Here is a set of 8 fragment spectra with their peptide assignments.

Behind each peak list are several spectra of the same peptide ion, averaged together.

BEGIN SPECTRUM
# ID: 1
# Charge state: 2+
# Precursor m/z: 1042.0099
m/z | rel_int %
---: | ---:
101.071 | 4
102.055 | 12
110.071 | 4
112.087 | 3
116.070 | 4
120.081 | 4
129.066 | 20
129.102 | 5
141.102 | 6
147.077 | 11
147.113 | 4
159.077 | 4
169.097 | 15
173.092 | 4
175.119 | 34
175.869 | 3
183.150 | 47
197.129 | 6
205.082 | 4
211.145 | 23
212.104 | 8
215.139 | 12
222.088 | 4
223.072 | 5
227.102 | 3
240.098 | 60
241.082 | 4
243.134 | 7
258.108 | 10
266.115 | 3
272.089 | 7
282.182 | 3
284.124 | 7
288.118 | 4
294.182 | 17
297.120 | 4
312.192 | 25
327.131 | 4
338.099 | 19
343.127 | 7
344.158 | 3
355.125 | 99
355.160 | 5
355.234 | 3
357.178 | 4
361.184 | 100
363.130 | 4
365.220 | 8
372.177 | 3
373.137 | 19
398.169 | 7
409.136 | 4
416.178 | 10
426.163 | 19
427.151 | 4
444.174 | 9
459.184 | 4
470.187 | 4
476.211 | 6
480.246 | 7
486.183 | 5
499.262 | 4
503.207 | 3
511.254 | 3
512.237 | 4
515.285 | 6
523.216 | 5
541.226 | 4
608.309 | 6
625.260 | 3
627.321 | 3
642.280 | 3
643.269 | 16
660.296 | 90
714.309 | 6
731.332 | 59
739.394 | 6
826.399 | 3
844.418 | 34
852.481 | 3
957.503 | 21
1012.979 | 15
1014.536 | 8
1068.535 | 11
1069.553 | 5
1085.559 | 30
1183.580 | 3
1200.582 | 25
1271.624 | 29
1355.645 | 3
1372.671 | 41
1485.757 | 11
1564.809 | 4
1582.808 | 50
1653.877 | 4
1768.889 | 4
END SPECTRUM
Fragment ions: y1 +R = 175.119, y3 +GE = 361.184, y9 = 1014.536, b2 +EQ = 258.108, b3 +D = 373.137, b4 +A = 444.174, b5 +P = 541.226, b8 +ITA = 826.399, y3-NH3 = 344.158, y9-NH3 2+ = 499.262, b2-H2O = 240.098, b2-NH3 = 241.082, b3-H2O = 355.125, b4-H2O = 426.163, b4-NH3 = 427.151, b5-H2O = 523.216, a1 = 102.055, a4 = 416.178, API internal = 282.182, DAP internal = 284.124, TAD internal = 288.118, PIT-H2O internal = 294.182, PIT internal = 312.192, QLL internal = 355.234, DQL internal = 357.178, imm(Q) = 101.071, imm(R-NH3) = 112.087
Interpretation: EQDAPITADQLLAP[+28.0313]C[+57.0215]AGER [0.90]
Elemental formula: C87H143N25O32S; Backbone bonds with an ion: 8 of 18

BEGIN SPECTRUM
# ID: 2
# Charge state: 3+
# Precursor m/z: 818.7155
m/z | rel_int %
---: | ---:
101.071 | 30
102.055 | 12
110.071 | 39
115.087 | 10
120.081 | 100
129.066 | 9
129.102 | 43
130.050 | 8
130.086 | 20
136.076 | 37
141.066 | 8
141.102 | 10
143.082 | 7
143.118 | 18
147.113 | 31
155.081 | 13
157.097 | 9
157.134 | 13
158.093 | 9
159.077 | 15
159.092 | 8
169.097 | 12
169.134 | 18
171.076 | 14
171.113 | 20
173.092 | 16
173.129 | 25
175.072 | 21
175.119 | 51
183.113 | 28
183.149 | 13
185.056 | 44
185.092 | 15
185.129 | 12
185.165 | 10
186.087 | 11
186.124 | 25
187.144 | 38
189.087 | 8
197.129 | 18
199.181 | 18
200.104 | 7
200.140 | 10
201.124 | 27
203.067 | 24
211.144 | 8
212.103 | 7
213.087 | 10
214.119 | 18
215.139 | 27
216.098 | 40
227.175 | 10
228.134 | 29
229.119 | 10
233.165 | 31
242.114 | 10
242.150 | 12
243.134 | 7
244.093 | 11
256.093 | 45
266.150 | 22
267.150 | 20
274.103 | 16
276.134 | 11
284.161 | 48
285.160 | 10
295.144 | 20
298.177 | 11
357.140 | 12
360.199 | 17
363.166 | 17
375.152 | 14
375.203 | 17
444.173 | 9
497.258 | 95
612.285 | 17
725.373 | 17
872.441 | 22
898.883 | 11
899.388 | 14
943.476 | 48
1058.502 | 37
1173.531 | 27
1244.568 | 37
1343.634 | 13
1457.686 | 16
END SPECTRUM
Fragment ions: y1 +R = 175.119, y3 +GQ = 360.199, y4 +H = 497.258, y5 +D = 612.285, y6 +L = 725.373, y7 +F = 872.441, y8 +A = 943.476, y9 +N[+0.9840] = 1058.502, y10 +D = 1173.531, y11 +A = 1244.568, y12 +V = 1343.634, y13 +N = 1457.686, b2 +DS = 203.067, b3 +A = 274.103, b4 +T = 375.152, y1-NH3 = 158.093, b2-H2O = 185.056, b3-H2O = 256.093, b4-H2O = 357.140, b5-H2O = 444.173, a2 = 175.072, SA-H2O internal = 141.066, VA-CO internal = 143.118, AT-H2O internal = 155.081, SA internal = 159.077, TS-H2O internal = 171.076, VA internal = 171.113, AT internal = 173.092, GQ internal = 186.087, NV-CO internal = 186.124, TS internal = 189.087, IN-CO internal = 200.140, LD-CO internal = 201.124, NV internal = 214.119, SQ internal = 216.098, IN internal = 228.134, LD internal = 229.119, FF-CO internal = 267.150, QF internal = 276.134, NVA internal = 285.160, FF internal = 295.144, SQF internal = 363.166, FIN internal = 375.203, imm(Q) = 101.071, imm(H) = 110.071, imm(F) = 120.081
Interpretation: DSATSQFFINVADN[+0.9840]AFLDHGQR [0.99]
Elemental formula: C107H156N30O37; Backbone bonds with an ion: 15 of 21; Protein match: Peptidyl-prolyl cis-trans isomerase A (ppiA, P0AFL3)

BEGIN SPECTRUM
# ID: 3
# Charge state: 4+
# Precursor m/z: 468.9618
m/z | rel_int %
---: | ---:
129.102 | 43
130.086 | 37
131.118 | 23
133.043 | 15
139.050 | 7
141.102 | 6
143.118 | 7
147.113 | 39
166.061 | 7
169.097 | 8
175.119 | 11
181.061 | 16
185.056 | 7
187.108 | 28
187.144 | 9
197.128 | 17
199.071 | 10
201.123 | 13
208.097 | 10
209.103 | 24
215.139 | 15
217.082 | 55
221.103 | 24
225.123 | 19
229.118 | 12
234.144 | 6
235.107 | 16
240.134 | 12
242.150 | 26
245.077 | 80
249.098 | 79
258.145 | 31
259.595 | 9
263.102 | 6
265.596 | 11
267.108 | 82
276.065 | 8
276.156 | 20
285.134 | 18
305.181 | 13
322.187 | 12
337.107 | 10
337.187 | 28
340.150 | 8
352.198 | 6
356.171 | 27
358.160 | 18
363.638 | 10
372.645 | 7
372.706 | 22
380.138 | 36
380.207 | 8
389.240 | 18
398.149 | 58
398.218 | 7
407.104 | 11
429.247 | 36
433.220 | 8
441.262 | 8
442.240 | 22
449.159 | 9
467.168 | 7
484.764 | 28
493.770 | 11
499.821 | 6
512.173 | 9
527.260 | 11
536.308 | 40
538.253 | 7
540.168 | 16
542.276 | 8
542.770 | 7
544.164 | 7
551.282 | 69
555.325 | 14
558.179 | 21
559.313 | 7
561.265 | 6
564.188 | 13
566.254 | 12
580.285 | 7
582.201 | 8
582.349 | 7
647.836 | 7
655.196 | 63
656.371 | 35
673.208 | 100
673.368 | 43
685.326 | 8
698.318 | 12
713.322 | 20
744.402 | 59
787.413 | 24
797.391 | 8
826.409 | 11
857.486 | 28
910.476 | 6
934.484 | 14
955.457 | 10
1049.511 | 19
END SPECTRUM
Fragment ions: y1 +K = 147.113, y2 +E = 276.156, y3 +I = 389.240, y4 +F = 536.308, y5 +H = 673.368, y5 2+ = 337.187, y6 +A = 744.402, y6 2+ = 372.706, y7 +L = 857.486, y7 2+ = 429.247, y8 2+ +E = 493.770, y9 2+ +D = 551.282, b2 +EH = 267.108, b3 +M = 398.149, b4 +C[+57.0215] = 558.179, b5 +D = 673.208, b5 2+ = 337.107, y1-H2O = 129.102, y1-NH3 = 130.086, y2-H2O = 258.145, y8-H2O 2+ = 484.764, y9-H2O 2+ = 542.276, y9-NH3 2+ = 542.770, b2-H2O = 249.098, b3-H2O = 380.138, b4-H2O = 540.168, b5-H2O = 655.196, AH internal = 209.103, DE-CO internal = 217.082, DE internal = 245.077, C[+57.0215]D internal = 276.065, HF internal = 285.134, LAH internal = 322.187, DEL-H2O internal = 340.150, AHF internal = 356.171, DEL internal = 358.160, HFI internal = 398.218, MC[+57.0215]D internal = 407.104, HFIE internal = 527.260, HMC[+57.0215]D internal = 544.164, imm(C(cam)) = 133.043
Interpretation: EHMC[+57.0215]DVDELAHFIEK [0.99]
Elemental formula: C80H121N21O27S2; Backbone bonds with an ion: 13 of 14; Protein match: ATP-dependent 6-phosphofructokinase isozyme 1 (pfkA, P0A796)

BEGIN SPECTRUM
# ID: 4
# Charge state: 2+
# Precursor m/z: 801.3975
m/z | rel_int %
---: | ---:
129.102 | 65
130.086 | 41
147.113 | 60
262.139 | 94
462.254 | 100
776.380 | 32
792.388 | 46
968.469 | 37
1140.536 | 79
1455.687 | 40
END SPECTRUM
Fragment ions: y1 +K = 147.113, y2 +D = 262.139, y4 +SL = 462.254, y8 = 776.380, b12 = 1140.536, b15 +SLD = 1455.687, y1-H2O = 129.102, y1-NH3 = 130.086, p-H2O 2+ = 792.388
Interpretation: ERQAAAQAAAGDSLDK [0.90]
Elemental formula: C64H108N22O26; Backbone bonds with an ion: 4 of 15; Protein match: Signal peptidase I (lepB, P00803)

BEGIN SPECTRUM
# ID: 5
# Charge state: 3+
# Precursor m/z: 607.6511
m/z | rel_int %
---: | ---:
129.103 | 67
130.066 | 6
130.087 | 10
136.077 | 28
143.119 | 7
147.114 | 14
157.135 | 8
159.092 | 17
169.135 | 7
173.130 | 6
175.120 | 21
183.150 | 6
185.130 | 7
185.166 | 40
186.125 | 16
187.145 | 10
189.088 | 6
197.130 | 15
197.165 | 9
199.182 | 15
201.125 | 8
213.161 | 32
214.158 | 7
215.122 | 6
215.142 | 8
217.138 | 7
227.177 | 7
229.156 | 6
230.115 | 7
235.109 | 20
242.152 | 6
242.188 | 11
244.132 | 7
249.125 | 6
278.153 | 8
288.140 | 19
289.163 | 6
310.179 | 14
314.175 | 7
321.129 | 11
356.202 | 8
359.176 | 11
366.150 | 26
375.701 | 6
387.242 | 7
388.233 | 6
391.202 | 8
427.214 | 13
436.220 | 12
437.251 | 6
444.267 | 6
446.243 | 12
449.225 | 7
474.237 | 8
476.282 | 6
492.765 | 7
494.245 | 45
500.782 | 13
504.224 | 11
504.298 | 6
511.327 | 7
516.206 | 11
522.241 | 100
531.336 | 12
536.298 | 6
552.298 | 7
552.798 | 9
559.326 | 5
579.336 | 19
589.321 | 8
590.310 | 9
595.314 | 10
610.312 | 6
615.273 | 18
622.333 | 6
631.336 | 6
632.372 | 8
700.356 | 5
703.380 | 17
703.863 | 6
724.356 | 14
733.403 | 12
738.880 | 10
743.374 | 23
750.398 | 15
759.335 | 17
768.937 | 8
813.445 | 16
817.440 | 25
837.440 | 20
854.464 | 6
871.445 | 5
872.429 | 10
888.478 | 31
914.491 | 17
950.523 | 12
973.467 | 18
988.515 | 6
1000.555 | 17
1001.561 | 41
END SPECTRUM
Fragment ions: y1 +K = 147.114, y2 +Y = 310.179, y5 +GVE = 595.314, y6 +E = 724.356, y7 +L = 837.440, y8 +I = 950.523, b4 = 516.206, b5 +V = 615.273, b6 +K = 743.374, b7 2+ +Q = 436.220, b8 2+ +I = 492.765, y1-H2O = 129.103, y1-NH3 = 130.087, b7-H2O 2+ = 427.214, imm(Y) = 136.077
Interpretation: DRDEVKQILEGVEYK [0.99]
Elemental formula: C79H129N21O28; Backbone bonds with an ion: 9 of 14; Protein match: HTH-type transcriptional regulator KdgR (kdgR, P76268)

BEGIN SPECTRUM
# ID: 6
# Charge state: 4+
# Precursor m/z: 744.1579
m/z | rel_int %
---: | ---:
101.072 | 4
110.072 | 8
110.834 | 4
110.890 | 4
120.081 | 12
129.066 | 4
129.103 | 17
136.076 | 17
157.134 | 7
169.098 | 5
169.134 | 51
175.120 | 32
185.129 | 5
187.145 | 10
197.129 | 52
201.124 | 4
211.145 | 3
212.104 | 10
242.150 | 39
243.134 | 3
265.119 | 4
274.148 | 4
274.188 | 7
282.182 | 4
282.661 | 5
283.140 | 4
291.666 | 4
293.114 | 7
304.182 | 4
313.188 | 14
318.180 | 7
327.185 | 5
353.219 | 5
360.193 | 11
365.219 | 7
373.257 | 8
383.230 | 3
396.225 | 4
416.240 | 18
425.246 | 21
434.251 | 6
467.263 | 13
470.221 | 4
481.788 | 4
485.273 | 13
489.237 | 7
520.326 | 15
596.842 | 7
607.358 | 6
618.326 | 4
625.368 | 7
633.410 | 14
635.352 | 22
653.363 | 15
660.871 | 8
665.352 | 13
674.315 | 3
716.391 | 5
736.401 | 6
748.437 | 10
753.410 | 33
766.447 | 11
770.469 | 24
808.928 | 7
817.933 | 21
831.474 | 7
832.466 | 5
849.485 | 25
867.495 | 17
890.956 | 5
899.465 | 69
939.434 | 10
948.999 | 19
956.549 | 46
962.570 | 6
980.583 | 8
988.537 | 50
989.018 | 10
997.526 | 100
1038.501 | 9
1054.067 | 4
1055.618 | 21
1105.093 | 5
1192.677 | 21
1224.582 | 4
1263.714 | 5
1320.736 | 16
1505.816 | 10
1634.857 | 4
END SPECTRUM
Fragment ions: y1 +R = 175.120, y2 +V = 274.188, y3 +V = 373.257, y4 +F = 520.326, y5 +L = 633.410, y6 +H = 770.469, y7 +W = 956.549, y8 +V = 1055.618, y9 +H = 1192.677, y9 2+ = 596.842, y10 +A = 1263.714, y11 +G = 1320.736, y11 2+ = 660.871, y13 +GQ = 1505.816, y13 2+ = 753.410, y14 +E = 1634.857, y14 2+ = 817.933, y15 2+ +Y = 899.465, y16 2+ +V = 948.999, y17 2+ +P = 997.526, y17 3+ = 665.352, y18 2+ +L = 1054.067, b2 +EI = 243.134, b4 +KN = 485.273, b5 2+ +P = 291.666, b6 +A = 653.363, b6 2+ = 327.185, b7 +I = 766.447, b8 +T = 867.495, b8 2+ = 434.251, b9 +L = 980.583, y12-NH3 2+ = 716.391, y14-H2O 2+ = 808.928, y15-NH3 2+ = 890.956, y17-NH3 2+ = 989.018, b3-H2O = 353.219, b4-H2O = 467.263, b5-H2O 2+ = 282.661, b6-H2O = 635.352, b6-H2O 2+ = 318.180, b7-H2O = 748.437, b8-H2O = 849.485, b8-H2O 2+ = 425.246, b9-H2O = 962.570, b9-H2O 2+ = 481.788, a6 = 625.368, GA internal = 129.066, AI-CO internal = 157.134, PA internal = 169.098, PV-CO internal = 169.134, AI internal = 185.129, PV internal = 197.129, LP internal = 211.145, NP internal = 212.104, YE-CO internal = 265.119, PAI internal = 282.182, NPA internal = 283.140, YE internal = 293.114, PVY internal = 360.193, PAIT internal = 383.230, NPAI internal = 396.225, PVYE internal = 489.237, PVYEGQ internal = 674.315, imm(Q) = 101.072, imm(H) = 110.072, imm(F) = 120.081, imm(Y) = 136.076
Interpretation: EIKNPAITLPVYEGQGAHVWHLFVVR [0.99]
Elemental formula: C140H213N37O35; Backbone bonds with an ion: 22 of 25

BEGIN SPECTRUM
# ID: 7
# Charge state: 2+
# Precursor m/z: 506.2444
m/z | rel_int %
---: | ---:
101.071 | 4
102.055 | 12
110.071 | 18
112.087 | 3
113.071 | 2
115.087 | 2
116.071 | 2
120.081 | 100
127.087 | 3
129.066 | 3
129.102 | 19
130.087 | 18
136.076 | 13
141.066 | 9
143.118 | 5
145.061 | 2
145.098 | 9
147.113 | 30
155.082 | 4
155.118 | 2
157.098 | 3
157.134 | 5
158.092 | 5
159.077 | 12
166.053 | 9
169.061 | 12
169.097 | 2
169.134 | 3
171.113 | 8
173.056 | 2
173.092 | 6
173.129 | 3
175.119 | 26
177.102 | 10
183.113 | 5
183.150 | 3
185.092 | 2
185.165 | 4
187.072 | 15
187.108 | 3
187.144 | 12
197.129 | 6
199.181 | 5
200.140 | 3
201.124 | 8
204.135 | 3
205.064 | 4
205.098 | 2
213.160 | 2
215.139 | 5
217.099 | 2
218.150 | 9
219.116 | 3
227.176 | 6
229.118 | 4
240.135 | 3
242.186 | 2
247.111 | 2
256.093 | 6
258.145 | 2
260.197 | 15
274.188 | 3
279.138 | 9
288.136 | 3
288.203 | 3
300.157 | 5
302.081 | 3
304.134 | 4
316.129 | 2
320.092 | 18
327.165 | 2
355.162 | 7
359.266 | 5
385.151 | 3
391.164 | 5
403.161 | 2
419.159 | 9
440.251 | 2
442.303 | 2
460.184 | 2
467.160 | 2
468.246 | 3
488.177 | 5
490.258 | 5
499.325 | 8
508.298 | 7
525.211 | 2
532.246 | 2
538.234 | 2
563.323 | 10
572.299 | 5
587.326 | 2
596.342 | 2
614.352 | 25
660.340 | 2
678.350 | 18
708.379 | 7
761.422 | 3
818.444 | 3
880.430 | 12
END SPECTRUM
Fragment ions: y1 +K = 147.113, y2 +I = 260.197, y3 +V = 359.266, y5 +GM[+15.9949] = 563.323, y6 +N[+0.9840] = 678.350, b2 +EG = 187.072, y1-H2O = 129.102, y1-NH3 = 130.087, y2-H2O = 242.186, y4-CH4SO = 442.303, y5-CH4SO = 499.325, y6-CH4SO = 614.352, y7-CH4SO = 761.422, y8-CH4SO = 818.444, b2-H2O = 169.061, b3-H2O = 316.129, b5-H2O = 488.177, a1 = 102.055, a2 = 159.077, GM[+15.9949]V internal = 304.134, N[+0.9840]GM[+15.9949] internal = 320.092, N[+0.9840]GM[+15.9949]V internal = 419.159, FN[+0.9840]GM[+15.9949] internal = 467.160, imm(F) = 120.081
Interpretation: EGFN[+0.9840]GM[+15.9949]VIK [0.99]
Elemental formula: C44H70N10O15S; Backbone bonds with an ion: 6 of 8; Protein match: Serine transporter SdaC (sdaC, P0AAD6)

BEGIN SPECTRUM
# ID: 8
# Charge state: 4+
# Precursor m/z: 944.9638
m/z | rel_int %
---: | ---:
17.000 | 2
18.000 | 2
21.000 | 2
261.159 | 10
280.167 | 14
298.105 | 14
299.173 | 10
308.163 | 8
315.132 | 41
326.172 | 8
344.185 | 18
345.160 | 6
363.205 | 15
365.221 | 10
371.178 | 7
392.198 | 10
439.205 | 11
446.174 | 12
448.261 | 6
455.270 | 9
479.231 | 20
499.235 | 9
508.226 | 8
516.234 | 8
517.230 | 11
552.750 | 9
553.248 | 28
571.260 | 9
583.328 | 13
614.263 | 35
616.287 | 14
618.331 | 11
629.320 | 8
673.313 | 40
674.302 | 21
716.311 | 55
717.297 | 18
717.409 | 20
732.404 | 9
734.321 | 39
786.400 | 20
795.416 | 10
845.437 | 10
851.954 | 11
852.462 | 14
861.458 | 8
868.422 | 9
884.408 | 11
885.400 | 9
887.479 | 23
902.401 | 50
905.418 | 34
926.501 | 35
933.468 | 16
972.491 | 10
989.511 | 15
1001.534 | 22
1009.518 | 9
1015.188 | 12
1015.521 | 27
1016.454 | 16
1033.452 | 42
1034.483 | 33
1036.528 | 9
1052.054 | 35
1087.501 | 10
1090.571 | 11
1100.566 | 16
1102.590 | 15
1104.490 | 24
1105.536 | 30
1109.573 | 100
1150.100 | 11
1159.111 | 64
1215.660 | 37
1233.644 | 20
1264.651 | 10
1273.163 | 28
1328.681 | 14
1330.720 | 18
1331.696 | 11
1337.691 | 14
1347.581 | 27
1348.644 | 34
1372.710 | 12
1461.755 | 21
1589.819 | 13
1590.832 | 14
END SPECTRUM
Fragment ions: y3 +GGK = 261.159, y4 +M = 392.198, y5 +S = 479.231, y6 +H = 616.287, y7 +G = 673.313, y8 +I = 786.400, y9 +F = 933.468, y11 +AT = 1105.536, y12 +K = 1233.644, y14 +ID = 1461.755, y15 +Q = 1589.819, y15 2+ = 795.416, y16 2+ +L = 851.954, y17 2+ +A = 887.479, y19 2+ +LD = 1001.534, y20 2+ +T = 1052.054, y21 2+ +D = 1109.573, y22 2+ +V = 1159.111, y23 2+ +L = 1215.660, y24 2+ +D = 1273.163, y26 2+ +AQ = 1372.710, y29 3+ +PAM = 1015.188, b3 +EPV = 326.172, b5 +MN = 571.260, b6 +Y = 734.321, b8 +PA = 902.401, b9 +M = 1033.452, b10 +A = 1104.490, b12 +QD = 1347.581, y21-H2O 2+ = 1100.566, y22-H2O 2+ = 1150.100, y24-NH3 2+ = 1264.651, y25-NH3 2+ = 1328.681, b3-H2O = 308.163, b4-H2O = 439.205, b5-H2O = 553.248, b6-H2O = 716.311, b6-NH3 = 717.297, b8-H2O = 884.408, b8-NH3 = 885.400, AQD internal = 315.132, VMN internal = 345.160, PAMA internal = 371.178, MAQD internal = 446.174, KATF internal = 448.261, PAMAQ internal = 499.235, VMNY internal = 508.226, PAMAQD internal = 614.263, y16 2+ iso1 = 852.462, y29 3+ iso1 = 1015.521, y15 iso1 = 1590.832
Interpretation: EPVMNYPAMAQDLVDTLDALQIDKATFIGHSMGGK [0.99]
Elemental formula: C165H262N42O53S3; Backbone bonds with an ion: 25 of 34

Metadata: The material is from Escherichia coli. How were the ions fragmented? By HCD.